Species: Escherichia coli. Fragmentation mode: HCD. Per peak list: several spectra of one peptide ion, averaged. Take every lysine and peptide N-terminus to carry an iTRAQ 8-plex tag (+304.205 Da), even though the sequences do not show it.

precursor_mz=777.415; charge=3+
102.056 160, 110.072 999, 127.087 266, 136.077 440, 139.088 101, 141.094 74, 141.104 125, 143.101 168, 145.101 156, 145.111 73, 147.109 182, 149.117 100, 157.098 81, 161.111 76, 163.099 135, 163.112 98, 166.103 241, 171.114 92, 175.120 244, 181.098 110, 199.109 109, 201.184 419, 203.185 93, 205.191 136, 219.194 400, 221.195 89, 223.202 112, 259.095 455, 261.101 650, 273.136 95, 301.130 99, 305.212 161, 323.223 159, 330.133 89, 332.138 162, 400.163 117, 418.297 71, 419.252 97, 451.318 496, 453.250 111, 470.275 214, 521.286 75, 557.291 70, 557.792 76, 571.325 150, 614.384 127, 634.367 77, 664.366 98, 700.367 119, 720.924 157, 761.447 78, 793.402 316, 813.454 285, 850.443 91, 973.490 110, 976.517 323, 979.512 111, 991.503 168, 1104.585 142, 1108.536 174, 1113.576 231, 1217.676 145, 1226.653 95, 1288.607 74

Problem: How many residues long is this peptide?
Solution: Peptide length = 18 residues.

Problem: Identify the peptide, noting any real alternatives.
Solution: {"NSGTEPTIIHYLETPPTR": 0.99}

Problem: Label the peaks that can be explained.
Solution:
- 175.120: y1+
- 470.275: y4+
- 571.325: y5+
- 700.367: y6+
- 813.454: y7+
- 976.517: y8+
- 1113.576: y9+
- 557.291: y9++
- 1226.653: y10+
- 419.252: b1+
- 664.366: b4+
- 793.402: b5+
- 991.503: b7+
- 1104.585: b8+
- 1217.676: b9+
- 979.512: b15++
- 453.250: y4-NH3+
- 973.490: b7-H2O+
- 171.114: internal PT-CO
- 181.098: internal PT-H2O
- 199.109: internal PT
- 273.136: internal HY-CO
- 301.130: internal HY
- 102.056: imm. E
- 110.072: imm. H
- 136.077: imm. Y
- 305.212: whole tag
- 557.792: y9++ isotope

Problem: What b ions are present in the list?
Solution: b1, b4, b5, b7, b8, b9 and b15.

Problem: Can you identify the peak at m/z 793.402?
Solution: m/z 793.402 is assigned as b5+, that is, the first 5 residues (NSGTE), charge 1+.

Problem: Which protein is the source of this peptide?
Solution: Arsenate reductase (arsC, P0AB96), residues 24 to 41.

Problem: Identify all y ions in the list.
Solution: y1, y4, y5, y6, y7, y8, y9 and y10.